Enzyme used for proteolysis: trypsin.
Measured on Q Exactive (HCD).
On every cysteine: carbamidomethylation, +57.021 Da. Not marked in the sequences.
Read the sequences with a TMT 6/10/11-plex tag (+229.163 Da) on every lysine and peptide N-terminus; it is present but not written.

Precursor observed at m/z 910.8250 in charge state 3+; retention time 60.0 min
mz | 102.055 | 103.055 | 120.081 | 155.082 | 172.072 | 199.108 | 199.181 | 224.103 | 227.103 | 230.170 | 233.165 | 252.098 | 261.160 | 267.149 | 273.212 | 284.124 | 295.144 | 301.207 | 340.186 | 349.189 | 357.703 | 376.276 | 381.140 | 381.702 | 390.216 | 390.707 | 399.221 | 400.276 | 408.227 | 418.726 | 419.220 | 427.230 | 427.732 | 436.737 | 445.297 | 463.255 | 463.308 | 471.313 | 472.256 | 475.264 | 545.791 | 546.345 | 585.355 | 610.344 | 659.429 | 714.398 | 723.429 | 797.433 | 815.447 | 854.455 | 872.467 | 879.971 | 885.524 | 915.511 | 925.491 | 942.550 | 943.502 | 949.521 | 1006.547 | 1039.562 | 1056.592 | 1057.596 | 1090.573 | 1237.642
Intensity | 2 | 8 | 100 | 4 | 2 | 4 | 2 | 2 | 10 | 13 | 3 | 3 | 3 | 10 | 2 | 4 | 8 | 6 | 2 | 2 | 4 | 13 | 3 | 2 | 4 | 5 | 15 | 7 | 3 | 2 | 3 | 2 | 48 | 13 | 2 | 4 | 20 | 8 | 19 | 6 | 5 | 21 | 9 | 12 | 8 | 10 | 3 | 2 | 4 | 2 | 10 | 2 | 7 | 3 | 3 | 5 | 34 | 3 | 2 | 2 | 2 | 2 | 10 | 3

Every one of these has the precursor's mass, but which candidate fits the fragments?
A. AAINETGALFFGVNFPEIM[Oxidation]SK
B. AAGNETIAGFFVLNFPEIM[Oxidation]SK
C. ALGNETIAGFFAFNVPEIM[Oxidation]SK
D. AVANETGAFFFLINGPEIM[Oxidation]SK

D, that is, AVANETGAFFFLINGPEIM[Oxidation]SK. Counting the matched b and y ions gives 7 for A, 7 for B, 12 for C and 17 for D.

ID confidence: high
Fragment assignments: F immonium = 120.081, b_8 = 943.502, y_3-CH4SO = 546.345, y_2 = 463.308, whole tag = 230.170, y_1 = 376.276, y_3 = 610.344, int(FF-CO) = 267.149, int(PE) = 227.103, b_9 = 1090.573, b_5 = 714.398, b_7 = 872.467, b_4 = 585.355, b_3 = 471.313, y_4-CH4SO = 659.429, int(FF) = 295.144, y_6-CH4SO = 885.524, b_2 = 400.276, y_6++ = 475.264, b_1 = 301.207, y_7-CH4SO = 942.550, b_6 = 815.447, int(GPE) = 284.124, int(PE-CO) = 199.108, int(GP) = 155.082, int(FFL) = 408.227, y_4 = 723.429, int(FL-CO) = 233.165, int(FL) = 261.160, b_10 = 1237.642, b_8-H2O = 925.491, a_8 = 915.511, y_6 = 949.521, y_7 = 1006.547, b_7-H2O = 854.455, int(NG) = 172.072, a_1 = 273.212, E immonium = 102.055, int(PEI) = 340.186, y_8-CH4SO isotope = 1057.596, y_8-CH4SO = 1056.592, b_6-H2O = 797.433, y_2-H2O = 445.297